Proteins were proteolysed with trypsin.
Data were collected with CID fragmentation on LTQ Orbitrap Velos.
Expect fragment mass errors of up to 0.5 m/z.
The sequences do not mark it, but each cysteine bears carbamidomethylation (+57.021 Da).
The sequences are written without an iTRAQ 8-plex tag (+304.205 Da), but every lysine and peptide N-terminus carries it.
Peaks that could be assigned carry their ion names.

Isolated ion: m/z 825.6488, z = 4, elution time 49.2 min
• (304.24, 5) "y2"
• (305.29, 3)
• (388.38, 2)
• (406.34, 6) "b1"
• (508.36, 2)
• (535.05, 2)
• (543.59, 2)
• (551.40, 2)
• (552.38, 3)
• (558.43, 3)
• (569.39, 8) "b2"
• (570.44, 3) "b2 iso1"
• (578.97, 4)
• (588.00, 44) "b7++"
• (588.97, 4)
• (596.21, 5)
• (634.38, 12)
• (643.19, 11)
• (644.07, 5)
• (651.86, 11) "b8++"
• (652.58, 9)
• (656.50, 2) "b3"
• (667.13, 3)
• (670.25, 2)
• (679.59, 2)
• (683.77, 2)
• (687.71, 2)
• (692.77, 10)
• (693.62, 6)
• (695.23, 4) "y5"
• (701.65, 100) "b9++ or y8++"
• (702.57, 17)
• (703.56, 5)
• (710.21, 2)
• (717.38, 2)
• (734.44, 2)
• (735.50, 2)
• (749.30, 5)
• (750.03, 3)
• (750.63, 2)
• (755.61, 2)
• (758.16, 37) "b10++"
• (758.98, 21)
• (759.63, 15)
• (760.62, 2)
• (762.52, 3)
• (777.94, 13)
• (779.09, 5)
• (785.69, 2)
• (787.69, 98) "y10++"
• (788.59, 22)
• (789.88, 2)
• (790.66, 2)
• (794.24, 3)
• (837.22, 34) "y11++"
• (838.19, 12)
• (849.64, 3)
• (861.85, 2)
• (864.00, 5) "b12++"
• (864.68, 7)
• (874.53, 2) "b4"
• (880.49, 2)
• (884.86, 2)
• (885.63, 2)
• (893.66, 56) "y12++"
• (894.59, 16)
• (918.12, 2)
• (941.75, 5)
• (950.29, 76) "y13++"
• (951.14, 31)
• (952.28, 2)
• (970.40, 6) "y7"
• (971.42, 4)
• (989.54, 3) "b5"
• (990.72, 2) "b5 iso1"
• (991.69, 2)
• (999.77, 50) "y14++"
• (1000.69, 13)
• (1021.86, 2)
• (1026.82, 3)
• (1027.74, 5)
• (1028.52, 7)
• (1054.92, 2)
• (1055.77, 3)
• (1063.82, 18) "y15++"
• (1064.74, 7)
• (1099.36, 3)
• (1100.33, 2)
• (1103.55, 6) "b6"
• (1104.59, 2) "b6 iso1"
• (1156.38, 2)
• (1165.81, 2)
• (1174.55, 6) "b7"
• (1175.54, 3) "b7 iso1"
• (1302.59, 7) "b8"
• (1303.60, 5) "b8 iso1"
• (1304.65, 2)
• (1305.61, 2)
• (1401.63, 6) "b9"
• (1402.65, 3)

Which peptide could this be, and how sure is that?
1. TYSW(diox)DNAQVLLVGNKCDM(ox)EDER - good

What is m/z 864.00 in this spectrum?
m/z: 864.00 | Ion: b12++ | Description: the first 12 residues (TYSWDNAQVLLV), charge 2+

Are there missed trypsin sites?
1, on the C-terminal side of K15.

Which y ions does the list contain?
y2, y5, y7, y10, y11, y12, y13, y14 and y15.